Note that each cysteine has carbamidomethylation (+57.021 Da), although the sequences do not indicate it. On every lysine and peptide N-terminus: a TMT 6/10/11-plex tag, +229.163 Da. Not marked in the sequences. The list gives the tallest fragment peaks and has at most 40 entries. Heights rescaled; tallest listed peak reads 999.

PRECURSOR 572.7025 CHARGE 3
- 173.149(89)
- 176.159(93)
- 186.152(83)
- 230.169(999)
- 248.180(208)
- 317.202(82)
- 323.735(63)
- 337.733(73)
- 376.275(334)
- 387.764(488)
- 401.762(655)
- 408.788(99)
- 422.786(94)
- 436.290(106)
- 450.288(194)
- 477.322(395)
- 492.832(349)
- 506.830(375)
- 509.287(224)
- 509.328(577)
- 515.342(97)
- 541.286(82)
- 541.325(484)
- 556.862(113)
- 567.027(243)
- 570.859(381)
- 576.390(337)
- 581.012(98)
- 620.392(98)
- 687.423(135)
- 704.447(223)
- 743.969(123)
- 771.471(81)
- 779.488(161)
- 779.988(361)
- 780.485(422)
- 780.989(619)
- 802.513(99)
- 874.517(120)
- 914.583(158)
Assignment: SKQPLQVTK - 99%
Modifications: only the fixed ones; Elemental formula: C69[13C]12H141N16[15N]3O20; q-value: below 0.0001; Source protein: Microspherule protein 1 (Mcrs1, Q99L90); Position in protein: 122-130; Precursor neutral mass: 1715.086 Da
Matched peaks: 376.275 y1 | 477.322 y2 | 576.390 y3 | 704.447 y4 | 914.583 y6 | 317.202 b1 | 337.733 b2^2+ | 802.513 b3 | 401.762 b3^2+ | 450.288 b4^2+ | 506.830 b5^2+ | 570.859 b6^2+ | 620.392 b7^2+ | 687.423 y4-NH3 | 567.027 p-NH3^3+ | 230.169 whole tag

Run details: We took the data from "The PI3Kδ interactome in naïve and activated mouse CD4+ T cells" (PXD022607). The material is from Mus musculus. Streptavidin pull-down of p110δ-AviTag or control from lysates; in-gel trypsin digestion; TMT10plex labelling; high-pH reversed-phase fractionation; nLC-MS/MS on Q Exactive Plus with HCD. Sample details: material: CD4+ T cell blasts; extract: streptavidin affinity purification; mixed: p110δ-AviTag vs control pull-down, unstimulated vs TCR-stimulated. Digestion protease: trypsin. Measured on Q Exactive Plus (HCD).